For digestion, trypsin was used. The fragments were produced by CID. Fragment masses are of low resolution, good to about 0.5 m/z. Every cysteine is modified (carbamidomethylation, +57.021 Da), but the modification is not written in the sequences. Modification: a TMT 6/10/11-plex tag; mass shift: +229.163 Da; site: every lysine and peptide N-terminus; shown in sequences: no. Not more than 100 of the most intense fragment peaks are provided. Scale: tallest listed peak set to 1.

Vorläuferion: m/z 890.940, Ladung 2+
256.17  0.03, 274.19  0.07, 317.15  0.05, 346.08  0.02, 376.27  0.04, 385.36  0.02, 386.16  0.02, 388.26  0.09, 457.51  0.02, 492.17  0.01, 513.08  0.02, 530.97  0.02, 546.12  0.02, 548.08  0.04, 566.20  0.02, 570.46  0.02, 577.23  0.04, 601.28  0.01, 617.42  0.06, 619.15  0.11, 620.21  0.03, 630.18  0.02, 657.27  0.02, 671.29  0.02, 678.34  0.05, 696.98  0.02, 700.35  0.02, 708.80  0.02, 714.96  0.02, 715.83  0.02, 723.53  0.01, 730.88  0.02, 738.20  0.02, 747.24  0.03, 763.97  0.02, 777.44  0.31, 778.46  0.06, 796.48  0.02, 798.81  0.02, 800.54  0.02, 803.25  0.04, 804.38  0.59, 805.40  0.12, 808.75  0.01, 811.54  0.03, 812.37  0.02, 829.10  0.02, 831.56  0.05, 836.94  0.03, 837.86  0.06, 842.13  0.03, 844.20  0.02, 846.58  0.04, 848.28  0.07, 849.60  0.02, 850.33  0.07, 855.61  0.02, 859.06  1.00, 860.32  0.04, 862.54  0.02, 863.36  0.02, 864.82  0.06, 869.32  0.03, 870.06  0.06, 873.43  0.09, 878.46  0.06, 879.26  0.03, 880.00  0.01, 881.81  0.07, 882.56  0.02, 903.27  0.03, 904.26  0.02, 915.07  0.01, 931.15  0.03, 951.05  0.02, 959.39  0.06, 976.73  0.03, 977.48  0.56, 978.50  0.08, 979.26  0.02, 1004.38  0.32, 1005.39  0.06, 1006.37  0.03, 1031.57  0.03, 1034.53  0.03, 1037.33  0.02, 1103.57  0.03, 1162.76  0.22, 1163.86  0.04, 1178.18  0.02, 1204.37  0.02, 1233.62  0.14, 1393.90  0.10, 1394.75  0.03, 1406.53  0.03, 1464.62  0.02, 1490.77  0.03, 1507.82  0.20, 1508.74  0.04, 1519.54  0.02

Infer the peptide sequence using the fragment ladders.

In neutral form, the 2+ precursor at m/z 890.940 has a mass of 1779.865 Da.

With water plus a proton (19.018) as the starting point, the y ladder from the C-terminus reads:
y? 274.19: +255.17 = a mass that would fit R + V
y? 388.26: +114.07 = N
y? 548.08: +159.82 = C(+57.02)
y? 619.15: +71.07 = A
y? 747.24: +128.09 = Q
y? 804.38: +57.14 = G
y? 1004.38: +200.00 = a mass that would fit A + E, or L/I + S, or T + V
y? 1103.57: +99.19 = V
y? 1464.62: +361.05 = an unassigned stretch
Remainder from the last y ion to MH+: 316.25 = S with the terminal +229.16

Reading from the N-terminal end, the b series starts at a proton (1.007):
b1 317.15: +316.14 = S with the terminal +229.16
b3 577.23: +260.08 = a mass that would fit E + M, or F + L/I, or L/I + M(+15.99), or P + Y
b4 678.34: +101.11 = T
b5 777.44: +99.10 = V
b6 878.46: +101.02 = T
b7 977.48: +99.02 = V
b8 1034.53: +57.05 = G
b9 1162.76: +128.23 = Q
b10 1233.62: +70.86 = A
b11 1393.90: +160.28 = C(+57.02)
b12 1507.82: +113.92 = N
From the last b ion up to MH+ less water: 255.04 = a mass that would fit R + V

Combined: S<gap 260.08>TVTVGQACN<gap 255.17>. These steps give only the mass of each gap.

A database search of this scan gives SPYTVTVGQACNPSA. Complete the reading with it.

260.08 = PY (calculated 260.116)
255.17 = PSA (calculated 255.122)
Total: 1779.866 Da calculated, 1779.865 Da from the precursor.

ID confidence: 0.99
Fragment annotation:
m/z 256.17: y(3)-H2O
m/z 274.19: y(3)
m/z 317.15: b(1)
m/z 388.26: y(4)
m/z 548.08: y(5)
m/z 577.23: b(3)
m/z 619.15: y(6)
m/z 620.21: y(6) M+1
m/z 678.34: b(4)
m/z 747.24: y(7)
m/z 777.44: b(5)
m/z 778.46: b(5) M+1
m/z 804.38: y(8)
m/z 805.40: y(8) M+1
m/z 878.46: b(6)
m/z 879.26: b(6) M+1
m/z 977.48: b(7)
m/z 978.50: b(7) M+1
m/z 1004.38: y(10)
m/z 1005.39: y(10) M+1
m/z 1034.53: b(8)
m/z 1103.57: y(11)
m/z 1162.76: b(9)
m/z 1163.86: b(9) M+1
m/z 1233.62: b(10)
m/z 1393.90: b(11)
m/z 1394.75: b(11) M+1
m/z 1464.62: y(14)
m/z 1490.77: b(12)-NH3
m/z 1507.82: b(12)
m/z 1508.74: b(12) M+1